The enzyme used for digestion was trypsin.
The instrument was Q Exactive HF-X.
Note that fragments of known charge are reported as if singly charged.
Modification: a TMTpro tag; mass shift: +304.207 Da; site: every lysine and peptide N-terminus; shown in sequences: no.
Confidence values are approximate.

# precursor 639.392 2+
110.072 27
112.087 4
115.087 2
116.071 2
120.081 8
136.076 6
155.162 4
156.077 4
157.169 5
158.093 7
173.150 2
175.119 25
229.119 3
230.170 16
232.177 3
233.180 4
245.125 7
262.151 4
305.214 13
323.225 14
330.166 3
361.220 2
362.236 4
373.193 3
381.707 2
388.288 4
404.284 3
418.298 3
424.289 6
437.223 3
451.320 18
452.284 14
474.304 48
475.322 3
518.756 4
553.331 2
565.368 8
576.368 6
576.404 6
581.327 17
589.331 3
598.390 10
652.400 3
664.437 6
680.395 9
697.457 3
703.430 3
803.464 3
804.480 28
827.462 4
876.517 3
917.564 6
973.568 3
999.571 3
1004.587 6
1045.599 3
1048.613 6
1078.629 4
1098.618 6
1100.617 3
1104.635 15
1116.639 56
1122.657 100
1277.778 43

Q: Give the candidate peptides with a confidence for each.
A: GITLDLVSR (confidence 99%)

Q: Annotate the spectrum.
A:
474.304	y4
1277.778	precursor
804.480	b5
175.119	y1
305.214	whole tag
245.125	y2-NH3
158.093	y1-NH3
917.564	b6
576.368	b3
362.236	b1
112.087	immonium R-NH3
262.151	y2
330.166	internal-TLD
475.322	b2
589.331	y5
803.464	y7
361.220	y3

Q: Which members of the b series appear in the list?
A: b1, b2, b3, b5 and b6.

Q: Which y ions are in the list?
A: y1, y2, y3, y4, y5 and y7.